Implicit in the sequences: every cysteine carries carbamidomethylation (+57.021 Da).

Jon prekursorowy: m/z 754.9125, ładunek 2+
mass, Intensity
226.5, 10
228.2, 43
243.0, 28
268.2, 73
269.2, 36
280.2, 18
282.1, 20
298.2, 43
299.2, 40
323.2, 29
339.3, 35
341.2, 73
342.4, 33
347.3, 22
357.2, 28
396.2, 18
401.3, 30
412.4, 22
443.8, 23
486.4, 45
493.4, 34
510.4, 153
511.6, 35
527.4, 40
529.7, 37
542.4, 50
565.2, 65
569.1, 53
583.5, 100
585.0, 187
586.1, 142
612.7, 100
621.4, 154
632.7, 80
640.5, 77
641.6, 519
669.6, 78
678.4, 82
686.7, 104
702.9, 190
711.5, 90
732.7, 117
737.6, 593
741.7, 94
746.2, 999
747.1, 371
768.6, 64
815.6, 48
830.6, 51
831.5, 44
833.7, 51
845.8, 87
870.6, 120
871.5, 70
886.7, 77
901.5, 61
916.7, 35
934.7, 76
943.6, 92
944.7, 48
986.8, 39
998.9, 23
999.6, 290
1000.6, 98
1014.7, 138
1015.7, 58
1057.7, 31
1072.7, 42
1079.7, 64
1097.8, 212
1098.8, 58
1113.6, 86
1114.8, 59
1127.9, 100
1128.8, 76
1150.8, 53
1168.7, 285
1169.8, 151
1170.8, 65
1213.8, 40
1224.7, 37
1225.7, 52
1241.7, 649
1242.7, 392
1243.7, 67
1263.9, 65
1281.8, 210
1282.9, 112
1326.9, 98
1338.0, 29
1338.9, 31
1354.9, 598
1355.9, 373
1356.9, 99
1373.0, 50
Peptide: NIIAYR[Label:13C(6)15N(4)]EENGAIK[Label:13C(6)15N(2)] - 0.99
Monoisotopic mass: 1507.8114 Da
Error: -0.6 ppm
From protein: S1 RNA binding domain protein (NWMN_1969, A0A0H3KHW5)
Location: 508-520
Residues the ladder does not order: N1-I2
Fragment annotation: 268.2: y2, 339.3: y3, 396.2: y4, 510.4: y5, 768.6: y7, 934.7: y8, 1097.8: y9, 1168.7: y10, 585.0: y10²⁺, 1281.8: y11, 641.6: y11²⁺, 228.2: b2, 412.4: b4, 870.6: b7, 999.6: b8, 1113.6: b9, 1241.7: b11, 1354.9: b12, 493.4: y5-NH3, 1079.7: y9-H2O, 323.2: b3-H2O, 1224.7: b11-NH3, 1213.8: a11, 621.4: y6-H2O or b11²⁺, 746.2: p-H2O²⁺, 871.5: b7 M+1, 1000.6: b8 M+1, 1098.8: y9 M+1, 1169.8: y10 M+1, 1242.7: b11 M+1, 1282.9: y11 M+1, 1355.9: b12 M+1

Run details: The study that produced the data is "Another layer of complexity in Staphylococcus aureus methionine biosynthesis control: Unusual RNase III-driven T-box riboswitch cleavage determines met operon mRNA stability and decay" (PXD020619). Species sampled: Staphylococcus aureus subsp. aureus str. Newman. Experimental condition: strain: Newman; material: cells; medium: chemically defined medium without methionine; treatment: methionine addition after methionine deprivation; dose: 10 mM methionine. Proteolysis was carried out with trypsin. Fragment masses are of low resolution, good to about 0.5 m/z.